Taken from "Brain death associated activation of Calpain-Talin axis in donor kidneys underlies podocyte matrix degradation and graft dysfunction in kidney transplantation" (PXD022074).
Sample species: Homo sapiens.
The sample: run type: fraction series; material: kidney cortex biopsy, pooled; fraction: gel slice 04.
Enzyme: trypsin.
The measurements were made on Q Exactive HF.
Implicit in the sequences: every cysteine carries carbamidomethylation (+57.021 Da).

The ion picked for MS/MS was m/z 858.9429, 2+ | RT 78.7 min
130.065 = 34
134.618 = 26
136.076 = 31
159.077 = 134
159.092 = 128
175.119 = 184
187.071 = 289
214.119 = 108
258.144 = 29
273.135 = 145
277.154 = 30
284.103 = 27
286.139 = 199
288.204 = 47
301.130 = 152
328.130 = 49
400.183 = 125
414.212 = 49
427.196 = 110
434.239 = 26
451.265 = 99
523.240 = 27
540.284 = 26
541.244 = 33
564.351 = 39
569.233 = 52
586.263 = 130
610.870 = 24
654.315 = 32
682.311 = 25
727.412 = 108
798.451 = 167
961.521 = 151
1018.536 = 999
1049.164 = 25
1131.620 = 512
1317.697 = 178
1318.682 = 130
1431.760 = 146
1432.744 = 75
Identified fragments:
175.119 → y1
288.204 → y2
451.265 → y3
564.351 → y4
727.412 → y5
798.451 → y6
961.521 → y7
1018.536 → y8
1131.620 → y9
1317.697 → y10
1431.760 → y11
187.071 → b2
286.139 → b3
400.183 → b4
586.263 → b5
434.239 → y3-NH3
569.233 → b5-NH3
682.311 → b6-NH3
159.077 → a2
258.144 → a3
214.119 → internal-VN
273.135 → internal-NW-CO
277.154 → internal-YL
301.130 → internal-NW
414.212 → internal-NWL
136.076 → Y immonium
159.092 → W immonium
Candidate peptides:
* DAVNWLGYAYLYIR, 99%
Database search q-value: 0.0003
Residues whose order the peaks leave open: D1-A2